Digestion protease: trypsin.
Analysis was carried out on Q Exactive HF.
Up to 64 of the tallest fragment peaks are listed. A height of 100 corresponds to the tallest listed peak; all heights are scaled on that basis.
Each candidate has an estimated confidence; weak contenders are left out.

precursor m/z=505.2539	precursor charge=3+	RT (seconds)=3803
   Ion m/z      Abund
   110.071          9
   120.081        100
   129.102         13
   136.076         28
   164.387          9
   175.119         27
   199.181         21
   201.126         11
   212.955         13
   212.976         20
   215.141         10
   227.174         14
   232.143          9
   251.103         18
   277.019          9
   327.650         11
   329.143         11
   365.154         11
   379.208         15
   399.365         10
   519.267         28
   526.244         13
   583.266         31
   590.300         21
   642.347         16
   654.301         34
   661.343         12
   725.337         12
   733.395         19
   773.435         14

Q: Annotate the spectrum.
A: [(175.119, "y(1) +R"), (232.143, "y(2) +G"), (379.208, "y(3) +F"), (526.244, "y(4) +M(+15.99)"), (583.266, "y(5) +G"), (654.301, "y(6) +A"), (327.650, "y(6)^2"), (725.337, "y(7) +A"), (215.141, "b(2) +LT"), (642.347, "b(6)"), (519.267, "y(5)-64"), (661.343, "y(7)-64"), (329.143, "internal QEA"), (120.081, "immonium F")]

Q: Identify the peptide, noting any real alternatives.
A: LTVQEAFAAGM(+15.99)FGR
ID confidence: 0.99

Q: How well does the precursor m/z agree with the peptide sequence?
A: m/z (calc) = 505.2538; error = +0.2 ppm.

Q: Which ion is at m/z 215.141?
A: Peak at m/z 215.141, assigned b(2): the first 2 residues (LT), charge 1+.

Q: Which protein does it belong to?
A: Epiplakin 1 (EPPK1, A0A3Q1LMV9), residues 1622 to 1635.

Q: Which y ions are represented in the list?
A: y1, y2, y3, y4, y5, y6 and y7.